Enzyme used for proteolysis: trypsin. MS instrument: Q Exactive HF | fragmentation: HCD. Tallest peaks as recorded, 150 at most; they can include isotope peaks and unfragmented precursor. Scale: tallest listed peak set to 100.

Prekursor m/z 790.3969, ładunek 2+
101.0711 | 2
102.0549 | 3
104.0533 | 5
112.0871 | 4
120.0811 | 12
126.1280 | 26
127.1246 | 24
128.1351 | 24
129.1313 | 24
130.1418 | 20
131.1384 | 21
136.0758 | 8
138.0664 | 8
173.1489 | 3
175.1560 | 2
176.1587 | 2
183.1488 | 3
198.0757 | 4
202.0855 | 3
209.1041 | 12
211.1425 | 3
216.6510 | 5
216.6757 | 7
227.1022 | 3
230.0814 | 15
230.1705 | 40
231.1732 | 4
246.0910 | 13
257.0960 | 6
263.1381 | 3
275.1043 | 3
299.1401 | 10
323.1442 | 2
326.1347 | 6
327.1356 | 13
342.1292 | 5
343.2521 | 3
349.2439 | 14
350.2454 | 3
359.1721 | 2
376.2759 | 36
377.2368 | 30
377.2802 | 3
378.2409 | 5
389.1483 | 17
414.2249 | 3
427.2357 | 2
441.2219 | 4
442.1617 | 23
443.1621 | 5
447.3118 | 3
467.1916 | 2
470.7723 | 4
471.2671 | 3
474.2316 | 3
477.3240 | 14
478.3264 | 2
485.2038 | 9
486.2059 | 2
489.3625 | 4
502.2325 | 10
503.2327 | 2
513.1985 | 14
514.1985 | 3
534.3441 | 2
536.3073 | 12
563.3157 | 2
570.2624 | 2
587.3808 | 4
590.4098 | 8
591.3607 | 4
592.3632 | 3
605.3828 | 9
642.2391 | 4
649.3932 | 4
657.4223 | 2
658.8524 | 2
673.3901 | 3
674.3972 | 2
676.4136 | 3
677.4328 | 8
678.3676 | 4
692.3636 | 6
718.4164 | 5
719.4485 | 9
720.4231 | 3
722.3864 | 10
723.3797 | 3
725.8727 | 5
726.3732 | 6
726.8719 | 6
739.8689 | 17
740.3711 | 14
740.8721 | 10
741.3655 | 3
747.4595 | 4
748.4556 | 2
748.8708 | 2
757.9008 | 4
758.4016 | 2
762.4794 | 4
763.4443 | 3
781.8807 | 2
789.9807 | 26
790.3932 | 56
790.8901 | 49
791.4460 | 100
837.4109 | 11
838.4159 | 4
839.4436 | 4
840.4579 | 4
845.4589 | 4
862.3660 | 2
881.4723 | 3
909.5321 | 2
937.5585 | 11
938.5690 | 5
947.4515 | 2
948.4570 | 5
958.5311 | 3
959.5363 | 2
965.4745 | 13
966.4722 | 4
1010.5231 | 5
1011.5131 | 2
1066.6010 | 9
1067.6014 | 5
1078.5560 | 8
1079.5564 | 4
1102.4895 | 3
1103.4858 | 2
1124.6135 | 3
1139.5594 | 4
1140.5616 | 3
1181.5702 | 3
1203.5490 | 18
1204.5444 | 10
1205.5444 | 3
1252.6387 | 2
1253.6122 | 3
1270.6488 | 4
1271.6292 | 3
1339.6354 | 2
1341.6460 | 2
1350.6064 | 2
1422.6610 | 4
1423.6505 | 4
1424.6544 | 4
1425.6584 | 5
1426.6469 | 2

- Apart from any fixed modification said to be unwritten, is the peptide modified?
  Modified: yes (acetylation on the N-terminus, carbamidomethylation on C9 and a TMT 6/10/11-plex tag on K10).

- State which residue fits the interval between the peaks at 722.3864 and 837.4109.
  Peak-to-peak difference 115.0245; matches aspartate (D), residue mass 115.0269.

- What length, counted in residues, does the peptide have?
  The peptide has 10 residues.

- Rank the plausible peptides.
  - (ac)-TMNLLQDWC(cam)K(tmt) 99%

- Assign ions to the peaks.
  y1 at 376.28; y2 at 536.31; y3 at 722.39; y4 at 837.41; y5 at 965.47; y6 at 1078.56; b2 at 275.10; b3 at 389.15; b4 at 502.23; y5-H2O^2 at 474.23; b2-H2O at 257.10; b4-NH3 at 485.20; precursor-NH3^2 at 781.88; precursor^2 at 790.39; int MNL at 359.17; immonium Q at 101.07; immonium M at 104.05; tag ion at 230.17; reporter ion at 126.13; reporter ion at 127.12; reporter ion at 128.14; reporter ion at 129.13; reporter ion at 130.14; reporter ion at 131.14; tag ion 13C at 231.17; y1 13C at 377.28; b4-NH3 13C at 486.21; b4 13C at 503.23; precursor^2 13C at 790.89; y4 13C at 838.42; y5 13C at 966.47; y6 13C at 1079.56